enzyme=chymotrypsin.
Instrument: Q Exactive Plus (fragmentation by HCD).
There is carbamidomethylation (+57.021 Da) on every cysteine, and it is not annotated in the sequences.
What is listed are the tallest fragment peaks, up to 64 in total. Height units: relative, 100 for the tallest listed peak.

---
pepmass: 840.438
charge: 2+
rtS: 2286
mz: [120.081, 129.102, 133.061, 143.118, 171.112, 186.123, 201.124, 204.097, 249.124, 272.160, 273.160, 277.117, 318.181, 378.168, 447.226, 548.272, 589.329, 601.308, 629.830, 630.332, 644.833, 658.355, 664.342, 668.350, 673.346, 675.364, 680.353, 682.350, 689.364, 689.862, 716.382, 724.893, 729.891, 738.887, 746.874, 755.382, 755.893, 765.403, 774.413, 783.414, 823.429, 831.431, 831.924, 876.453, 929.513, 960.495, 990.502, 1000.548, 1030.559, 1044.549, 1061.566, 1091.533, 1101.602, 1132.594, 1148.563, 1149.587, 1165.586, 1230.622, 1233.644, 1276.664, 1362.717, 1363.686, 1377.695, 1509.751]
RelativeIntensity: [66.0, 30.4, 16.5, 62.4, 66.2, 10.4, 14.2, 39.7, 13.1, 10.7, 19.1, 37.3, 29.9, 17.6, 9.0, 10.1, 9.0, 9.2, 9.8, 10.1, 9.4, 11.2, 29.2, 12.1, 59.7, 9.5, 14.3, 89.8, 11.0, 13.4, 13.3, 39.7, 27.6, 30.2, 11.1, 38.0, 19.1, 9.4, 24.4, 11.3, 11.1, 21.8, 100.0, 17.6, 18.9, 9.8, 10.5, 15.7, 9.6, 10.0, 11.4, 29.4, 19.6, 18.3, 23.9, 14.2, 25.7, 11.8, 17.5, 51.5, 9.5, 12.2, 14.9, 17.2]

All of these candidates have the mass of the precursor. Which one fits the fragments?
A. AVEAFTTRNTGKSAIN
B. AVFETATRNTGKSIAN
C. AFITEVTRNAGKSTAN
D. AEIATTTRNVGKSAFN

Best fit: B

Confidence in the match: almost certain, 99%
Assigned peaks: 133.061 y_1, 204.097 y_2, 589.329 y_6, 1061.566 y_10, 1132.594 y_11, 1233.644 y_12, 1362.717 y_13, 1509.751 y_14, 755.382 y_14^2, 171.112 b_2, 318.181 b_3, 447.226 b_4, 548.272 b_5, 876.453 b_8, 990.502 b_9, 1091.533 b_10, 1148.563 b_11, 1276.664 b_12, 1363.686 b_13, 682.350 b_13^2, 738.887 b_14^2, 774.413 b_15^2, 673.346 y_7-NH3, 1044.549 y_10-NH3, 746.874 y_14-NH3^2, 601.308 b_6-H2O, 629.830 b_12-H2O^2, 630.332 b_12-NH3^2, 729.891 b_14-H2O^2, 765.403 b_15-H2O^2, 143.118 a_2, 831.431 parent-H2O^2, 831.924 parent-NH3^2, 186.123 internal-GK, 201.124 internal-SI, 249.124 internal-FE-CO, 272.160 internal-SIA, 277.117 internal-FE, 378.168 internal-FET, 120.081 imm(F)